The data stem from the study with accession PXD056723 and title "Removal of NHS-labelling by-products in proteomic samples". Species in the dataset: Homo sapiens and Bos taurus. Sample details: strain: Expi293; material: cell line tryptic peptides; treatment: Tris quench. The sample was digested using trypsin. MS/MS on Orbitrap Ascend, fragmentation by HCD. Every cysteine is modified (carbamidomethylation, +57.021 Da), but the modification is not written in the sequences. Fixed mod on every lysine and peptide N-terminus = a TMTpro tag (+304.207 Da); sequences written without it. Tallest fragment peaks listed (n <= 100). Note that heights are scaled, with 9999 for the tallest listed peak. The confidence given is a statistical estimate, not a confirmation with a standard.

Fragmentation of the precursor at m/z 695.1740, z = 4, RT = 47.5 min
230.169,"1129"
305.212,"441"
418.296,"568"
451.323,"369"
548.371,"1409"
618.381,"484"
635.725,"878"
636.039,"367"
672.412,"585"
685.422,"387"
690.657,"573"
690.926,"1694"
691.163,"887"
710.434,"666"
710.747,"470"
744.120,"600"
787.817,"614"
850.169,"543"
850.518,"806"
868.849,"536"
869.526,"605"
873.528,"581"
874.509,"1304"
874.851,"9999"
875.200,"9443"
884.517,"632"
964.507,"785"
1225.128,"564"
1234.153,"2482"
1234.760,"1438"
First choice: LVIQDKNKYNTPK
Estimated confidence: 0.98
Modifications: only the fixed ones
Molecular formula: C102[13C]28H217N23[15N]8O33
Calculated monoisotopic mass: 2776.6957 Da
Intensity explained: 19%
Backbone bonds with an ion: 6 of 12
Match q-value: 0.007
Peak identities:
y1: 451.32
y2: 548.37
y8+++: 635.73
b1: 418.30
b5: 873.53
b7++: 710.43
b9+++: 672.41
b11+++: 744.12
precursor-NH3++++: 690.93
whole tag: 305.21